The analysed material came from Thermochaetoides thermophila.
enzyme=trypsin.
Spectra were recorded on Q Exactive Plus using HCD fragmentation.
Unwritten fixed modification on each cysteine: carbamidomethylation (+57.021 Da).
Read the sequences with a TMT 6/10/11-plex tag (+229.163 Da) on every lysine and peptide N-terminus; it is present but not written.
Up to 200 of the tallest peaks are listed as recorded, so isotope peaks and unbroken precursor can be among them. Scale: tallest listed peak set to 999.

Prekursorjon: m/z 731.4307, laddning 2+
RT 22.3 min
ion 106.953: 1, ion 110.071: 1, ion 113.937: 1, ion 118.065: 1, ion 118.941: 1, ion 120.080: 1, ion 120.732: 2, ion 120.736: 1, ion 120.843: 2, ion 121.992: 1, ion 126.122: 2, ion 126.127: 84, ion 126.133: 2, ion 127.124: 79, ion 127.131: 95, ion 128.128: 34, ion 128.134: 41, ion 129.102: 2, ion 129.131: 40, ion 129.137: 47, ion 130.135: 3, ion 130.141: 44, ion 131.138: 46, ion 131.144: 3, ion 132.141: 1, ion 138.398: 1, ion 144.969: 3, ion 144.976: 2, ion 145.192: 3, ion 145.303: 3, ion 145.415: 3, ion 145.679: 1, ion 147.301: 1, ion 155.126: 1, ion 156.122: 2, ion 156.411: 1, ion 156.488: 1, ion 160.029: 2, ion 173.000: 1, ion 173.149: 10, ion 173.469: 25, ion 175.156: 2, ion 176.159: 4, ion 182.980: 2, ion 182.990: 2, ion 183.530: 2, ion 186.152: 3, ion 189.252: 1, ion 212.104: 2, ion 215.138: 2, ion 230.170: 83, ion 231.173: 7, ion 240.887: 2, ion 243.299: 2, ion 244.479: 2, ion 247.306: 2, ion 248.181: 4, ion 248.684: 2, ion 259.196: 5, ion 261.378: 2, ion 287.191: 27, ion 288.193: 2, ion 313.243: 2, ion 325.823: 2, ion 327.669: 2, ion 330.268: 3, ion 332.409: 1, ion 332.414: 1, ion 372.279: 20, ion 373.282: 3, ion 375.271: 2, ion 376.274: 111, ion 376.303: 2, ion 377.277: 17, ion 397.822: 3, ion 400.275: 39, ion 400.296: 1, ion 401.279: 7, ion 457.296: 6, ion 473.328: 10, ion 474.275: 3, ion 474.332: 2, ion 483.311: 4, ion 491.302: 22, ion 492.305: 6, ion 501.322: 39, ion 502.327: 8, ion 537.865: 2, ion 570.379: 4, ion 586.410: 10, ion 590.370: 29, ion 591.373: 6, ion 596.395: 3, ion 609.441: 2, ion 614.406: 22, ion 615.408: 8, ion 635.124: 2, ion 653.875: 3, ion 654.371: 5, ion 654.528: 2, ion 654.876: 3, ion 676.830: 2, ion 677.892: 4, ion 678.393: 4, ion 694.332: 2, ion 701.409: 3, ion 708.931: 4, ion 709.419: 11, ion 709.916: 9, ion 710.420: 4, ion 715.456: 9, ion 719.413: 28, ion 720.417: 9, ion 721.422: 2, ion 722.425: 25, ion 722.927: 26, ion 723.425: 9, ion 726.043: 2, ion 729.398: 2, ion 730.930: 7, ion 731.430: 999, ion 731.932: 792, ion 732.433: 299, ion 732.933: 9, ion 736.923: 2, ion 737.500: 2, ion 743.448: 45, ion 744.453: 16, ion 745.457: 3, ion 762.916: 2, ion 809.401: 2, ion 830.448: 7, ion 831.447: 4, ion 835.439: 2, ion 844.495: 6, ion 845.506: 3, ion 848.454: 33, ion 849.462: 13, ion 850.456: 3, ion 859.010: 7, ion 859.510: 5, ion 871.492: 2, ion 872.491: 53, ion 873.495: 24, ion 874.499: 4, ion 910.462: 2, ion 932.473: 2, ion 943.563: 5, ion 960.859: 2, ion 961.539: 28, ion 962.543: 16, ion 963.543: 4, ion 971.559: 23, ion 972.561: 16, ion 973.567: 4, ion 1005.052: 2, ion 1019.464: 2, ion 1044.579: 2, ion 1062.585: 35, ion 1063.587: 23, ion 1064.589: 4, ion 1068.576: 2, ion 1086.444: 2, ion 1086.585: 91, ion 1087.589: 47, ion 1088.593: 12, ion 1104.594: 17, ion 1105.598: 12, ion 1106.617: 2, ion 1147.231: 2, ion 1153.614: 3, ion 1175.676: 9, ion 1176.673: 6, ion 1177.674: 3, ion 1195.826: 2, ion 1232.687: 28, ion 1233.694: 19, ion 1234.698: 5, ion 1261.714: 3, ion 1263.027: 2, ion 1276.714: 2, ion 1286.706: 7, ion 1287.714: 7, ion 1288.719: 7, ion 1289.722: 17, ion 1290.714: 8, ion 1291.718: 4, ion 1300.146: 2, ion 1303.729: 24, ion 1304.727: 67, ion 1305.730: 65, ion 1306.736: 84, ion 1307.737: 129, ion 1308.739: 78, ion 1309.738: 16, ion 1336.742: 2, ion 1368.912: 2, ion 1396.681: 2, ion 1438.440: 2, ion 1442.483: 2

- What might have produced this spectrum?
  GLTLEQ(deam)VDK, high, 99%

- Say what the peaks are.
  y1 +K: 376.27
y2 +D: 491.30
y3 +V: 590.37
y4 +Q(deam): 719.41
y5 +E: 848.45
y6 +L: 961.54
y7 +T: 1062.59
y8 +L: 1175.68
b1 +G: 287.19
b2 +L: 400.28
b3 +T: 501.32
b4 +L: 614.41
b5 +E: 743.45
b6 +Q(deam): 872.49
b7 +V: 971.56
b8 +D: 1086.59
y2-NH3: 474.28
y5-H2O: 830.45
y7-H2O: 1044.58
b3-H2O: 483.31
b4-H2O: 596.40
b8-H2O: 1068.58
a1: 259.20
a2: 372.28
a3: 473.33
a4: 586.41
a5: 715.46
a6: 844.50
a7: 943.56
prec-H2O++: 722.43
prec++: 731.43
int(LT): 215.14
intact tag: 230.17
reporter: 126.12
reporter: 126.13
reporter: 126.13
reporter: 127.12
reporter: 127.13
reporter: 128.13
reporter: 128.13
reporter: 129.13
reporter: 129.14
reporter: 130.14
reporter: 130.14
reporter: 131.14
reporter: 131.14
reporter iso1: 132.14
intact tag iso1: 231.17
b1 iso1: 288.19
a2 iso1: 373.28
y1 iso1: 377.28
b2 iso1: 401.28
a3 iso1: 474.33
y2 iso1: 492.31
b3 iso1: 502.33
y3 iso1: 591.37
b4 iso1: 615.41
y4 iso1: 720.42
y4 iso2: 721.42
prec-H2O++ iso1: 722.93
prec-H2O++ iso2: 723.43
prec++ iso1: 731.93
prec++ iso2: 732.43
prec++ iso3: 732.93
b5 iso1: 744.45
b5 iso2: 745.46
y5-H2O iso1: 831.45
a6 iso1: 845.51
y5 iso1: 849.46
b6 iso1: 873.50
b6 iso2: 874.50
y6 iso1: 962.54
y6 iso2: 963.54
b7 iso1: 972.56
b7 iso2: 973.57
y7 iso1: 1063.59
y7 iso2: 1064.59
b8 iso1: 1087.59
b8 iso2: 1088.59
y8 iso1: 1176.67
y8 iso2: 1177.67

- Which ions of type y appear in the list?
  y1, y2, y3, y4, y5, y6, y7 and y8.

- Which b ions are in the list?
  b1, b2, b3, b4, b5, b6, b7 and b8.

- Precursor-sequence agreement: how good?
  By calculation the m/z is 731.4319, which means an error of -1.6 ppm.